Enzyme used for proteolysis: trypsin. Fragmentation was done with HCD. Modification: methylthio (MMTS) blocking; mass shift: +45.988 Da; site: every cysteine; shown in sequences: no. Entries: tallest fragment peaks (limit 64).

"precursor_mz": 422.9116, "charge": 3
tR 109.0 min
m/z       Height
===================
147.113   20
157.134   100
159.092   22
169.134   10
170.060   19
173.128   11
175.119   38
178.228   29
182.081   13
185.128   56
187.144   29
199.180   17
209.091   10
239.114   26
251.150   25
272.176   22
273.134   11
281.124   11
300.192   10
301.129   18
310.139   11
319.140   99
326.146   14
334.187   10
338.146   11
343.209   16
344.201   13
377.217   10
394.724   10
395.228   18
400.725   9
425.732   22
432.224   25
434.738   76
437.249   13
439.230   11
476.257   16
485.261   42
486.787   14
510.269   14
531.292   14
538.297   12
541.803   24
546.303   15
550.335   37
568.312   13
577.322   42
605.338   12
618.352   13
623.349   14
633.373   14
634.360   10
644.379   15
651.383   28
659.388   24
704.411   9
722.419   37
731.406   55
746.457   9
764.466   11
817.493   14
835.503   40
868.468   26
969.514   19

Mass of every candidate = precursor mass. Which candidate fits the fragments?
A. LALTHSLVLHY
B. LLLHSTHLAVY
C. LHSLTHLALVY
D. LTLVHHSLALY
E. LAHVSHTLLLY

Final answer: A, LALTHSLVLHY.

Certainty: almost certain, 99%
Matched peaks:
157.134  a2
319.140  y2
434.738  y7^2
185.128  b2
731.406  y6
577.322  y10^2
485.261  y8^2
835.503  b8
868.468  y7
239.114  TH internal
432.224  y3
251.150  LH internal
541.803  y9^2
425.732  y7-H2O^2
969.514  y8
301.129  y2-H2O
476.257  y8-H2O^2
644.379  y5
531.292  y4
817.493  b8-H2O
623.349  b6
326.146  THS internal
437.249  HSLV internal
568.312  y10-H2O^2
182.081  y1
605.338  b6-H2O
439.230  LTHS internal
300.192  SLV internal